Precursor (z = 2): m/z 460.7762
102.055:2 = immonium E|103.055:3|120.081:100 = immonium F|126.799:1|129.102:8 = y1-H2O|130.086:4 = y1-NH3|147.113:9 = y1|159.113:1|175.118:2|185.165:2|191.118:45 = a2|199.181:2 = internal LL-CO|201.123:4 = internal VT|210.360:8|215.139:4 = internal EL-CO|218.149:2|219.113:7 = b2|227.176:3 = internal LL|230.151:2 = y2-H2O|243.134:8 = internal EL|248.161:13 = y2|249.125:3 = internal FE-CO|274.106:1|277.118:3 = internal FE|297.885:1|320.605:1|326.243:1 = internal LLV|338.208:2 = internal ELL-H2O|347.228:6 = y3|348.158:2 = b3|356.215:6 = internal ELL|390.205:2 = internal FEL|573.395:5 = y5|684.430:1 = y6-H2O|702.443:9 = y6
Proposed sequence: AFELLVTK (very strong, 99%)
Modified residues: none
Precursor mass error: -0.0 ppm
Explained intensity: 92%
Protein's organism: Cupriavidus necator

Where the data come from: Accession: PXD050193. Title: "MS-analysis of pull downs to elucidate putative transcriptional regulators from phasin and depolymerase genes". organism=Cupriavidus necator H16. The sample: strain: Re2058/pCB113 (derived from H16); material: promoter pull-down eluate from crude protein extract; medium: mineral salts medium with canola oil and urea; treatment: promoter DNA pull-down. Proteins were subjected to digestion with trypsin. For these measurements the instrument was Q Exactive HF. Fragment peaks have been charge-reduced to 1+ wherever their charge could be determined.